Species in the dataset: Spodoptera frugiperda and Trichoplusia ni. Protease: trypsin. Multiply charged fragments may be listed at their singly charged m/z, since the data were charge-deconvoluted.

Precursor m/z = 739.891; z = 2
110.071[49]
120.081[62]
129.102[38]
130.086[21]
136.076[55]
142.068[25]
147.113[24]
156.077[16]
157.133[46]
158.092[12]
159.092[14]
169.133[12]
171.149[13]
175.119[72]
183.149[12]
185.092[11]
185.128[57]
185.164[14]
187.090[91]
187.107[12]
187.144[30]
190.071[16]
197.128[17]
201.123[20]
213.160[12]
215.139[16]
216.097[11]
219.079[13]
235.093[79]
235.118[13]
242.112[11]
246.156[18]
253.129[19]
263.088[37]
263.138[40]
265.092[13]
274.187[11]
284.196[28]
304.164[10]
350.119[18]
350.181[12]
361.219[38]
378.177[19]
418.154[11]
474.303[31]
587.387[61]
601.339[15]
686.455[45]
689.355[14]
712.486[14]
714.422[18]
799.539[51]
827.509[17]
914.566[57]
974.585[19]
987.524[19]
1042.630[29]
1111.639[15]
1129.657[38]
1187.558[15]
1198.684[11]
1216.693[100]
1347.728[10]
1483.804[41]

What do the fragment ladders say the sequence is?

The uncharged mass of the precursor at m/z 739.891 (2+) is 1477.767 Da.

The y series is read from the C-terminus and starts from water plus a proton (19.018):
y1 175.119: +156.101 = R
y2 274.187: +99.068 = V
y3 361.219: +87.032 = S
y4 474.303: +113.084 = L/I
y5 587.387: +113.084 = L/I
y6 686.455: +99.068 = V
y7 799.539: +113.084 = L/I
y8 914.566: +115.027 = D
y9 1042.630: +128.064 = Q
y10 1129.657: +87.027 = S
y11 1216.693: +87.036 = S
y12 1347.728: +131.035 = M
Going from the last y ion to the whole peptide (MH+): 131.05 = M

Start at 1.007 (a proton) and follow the b series from the N-terminus:
b2 263.088: +262.081 = possibly D + F, or D + M(+15.99), or M + M (order not shown)
b3 350.119: +87.031 = S

Result: MMSSQDLVLLSVR, 1477.763 Da (calculated). Caveat: nothing in these steps tells L from I.

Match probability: 0.99
Fragment annotation:
- y1-NH3, 158.092
- y1, 175.119
- internal-LV-CO, 185.164
- internal-SV, 187.107
- internal-LS, 201.123
- internal-LV, 213.160
- internal-SQ, 216.097
- internal-MS, 219.079
- a2, 235.093
- b2, 263.088
- y2, 274.187
- b3, 350.119
- y3, 361.219
- internal-SSQD, 418.154
- y4, 474.303
- y5, 587.387
- y6, 686.455
- y7, 799.539
- y8, 914.566
- y9, 1042.630
- y10-H2O, 1111.639
- y10, 1129.657
- y11-H2O, 1198.684
- y11, 1216.693
- y12, 1347.728